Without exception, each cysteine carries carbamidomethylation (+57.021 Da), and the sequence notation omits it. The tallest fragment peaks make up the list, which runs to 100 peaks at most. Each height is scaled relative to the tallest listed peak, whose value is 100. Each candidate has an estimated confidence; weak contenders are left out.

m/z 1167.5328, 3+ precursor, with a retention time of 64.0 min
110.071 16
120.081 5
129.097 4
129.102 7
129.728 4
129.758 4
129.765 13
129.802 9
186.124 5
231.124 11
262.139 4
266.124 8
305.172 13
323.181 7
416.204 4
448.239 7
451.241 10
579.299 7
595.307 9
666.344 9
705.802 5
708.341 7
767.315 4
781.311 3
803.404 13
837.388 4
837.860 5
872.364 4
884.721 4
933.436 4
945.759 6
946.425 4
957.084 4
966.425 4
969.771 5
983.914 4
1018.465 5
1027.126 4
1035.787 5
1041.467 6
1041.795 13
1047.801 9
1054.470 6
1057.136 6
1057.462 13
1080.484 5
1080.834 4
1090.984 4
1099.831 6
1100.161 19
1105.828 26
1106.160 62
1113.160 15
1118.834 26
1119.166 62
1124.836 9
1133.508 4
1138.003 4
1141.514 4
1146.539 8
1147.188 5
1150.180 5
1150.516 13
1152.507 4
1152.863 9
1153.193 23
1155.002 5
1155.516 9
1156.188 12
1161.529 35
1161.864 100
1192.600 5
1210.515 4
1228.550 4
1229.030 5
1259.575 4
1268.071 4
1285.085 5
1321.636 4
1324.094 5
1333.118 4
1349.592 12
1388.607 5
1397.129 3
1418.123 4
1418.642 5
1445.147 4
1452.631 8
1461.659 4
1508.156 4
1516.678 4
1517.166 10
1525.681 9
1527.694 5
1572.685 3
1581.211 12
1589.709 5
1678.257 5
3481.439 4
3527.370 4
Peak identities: nothing assigned
Rank 1: unidentified
Measured neutral mass: 3499.577 Da

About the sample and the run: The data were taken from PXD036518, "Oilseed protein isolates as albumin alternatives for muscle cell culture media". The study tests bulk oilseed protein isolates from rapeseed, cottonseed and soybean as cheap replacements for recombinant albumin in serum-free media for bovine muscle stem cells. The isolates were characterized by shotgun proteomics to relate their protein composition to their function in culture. Experimental condition: organism: Glycine max; material: soybean protein isolate; extract: alkaline extraction, acid precipitation, soluble at pH 7.2, ultrafiltration 3 kDa. Peptides were generated by digestion with trypsin. MS2 spectra: HCD, acquired on Orbitrap Exploris 480.